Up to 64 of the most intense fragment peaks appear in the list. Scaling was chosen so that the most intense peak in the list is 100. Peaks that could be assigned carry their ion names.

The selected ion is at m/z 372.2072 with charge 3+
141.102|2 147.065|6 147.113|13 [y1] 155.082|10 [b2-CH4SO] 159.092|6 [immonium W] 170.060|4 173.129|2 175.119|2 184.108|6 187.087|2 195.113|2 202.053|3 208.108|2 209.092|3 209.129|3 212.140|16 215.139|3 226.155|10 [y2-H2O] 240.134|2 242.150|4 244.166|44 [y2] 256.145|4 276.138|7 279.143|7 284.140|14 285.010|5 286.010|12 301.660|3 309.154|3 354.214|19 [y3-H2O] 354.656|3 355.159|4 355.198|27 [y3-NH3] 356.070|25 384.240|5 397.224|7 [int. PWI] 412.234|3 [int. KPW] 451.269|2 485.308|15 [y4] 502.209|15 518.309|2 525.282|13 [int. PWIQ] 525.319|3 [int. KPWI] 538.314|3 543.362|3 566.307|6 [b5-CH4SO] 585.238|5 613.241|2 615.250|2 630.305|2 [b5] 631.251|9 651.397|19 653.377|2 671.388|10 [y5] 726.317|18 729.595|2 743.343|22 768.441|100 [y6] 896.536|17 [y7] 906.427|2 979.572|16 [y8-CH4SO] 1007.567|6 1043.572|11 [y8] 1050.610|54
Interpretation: AM(+15.99)KPWIQPK - 99%
Modifications: oxidation on M2
Formula: C52H83N13O12S
Monoisotopic mass: 1113.6005 Da
Backbone bonds with an ion: 7 of 8
From protein: Alpha-S2-casein (CSN1S2, P02663)
Location: 204-212
Taxon: Bos taurus
Neutral mass: 1113.600 Da
Residues whose order the peaks leave open: I6-Q7

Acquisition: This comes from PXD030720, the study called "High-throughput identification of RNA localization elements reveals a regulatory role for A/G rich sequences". Sample organism: Mus musculus. Conditions of this sample: material: RNA pull-down eluate from differentiated neuronal cell lysate; extract: desthiobiotinylated RNA affinity purification. Enzymatic digestion was performed using trypsin. The peptides were measured on Q Exactive HF. Fragment m/z values are singly charged equivalents where a charge could be assigned, and as recorded otherwise.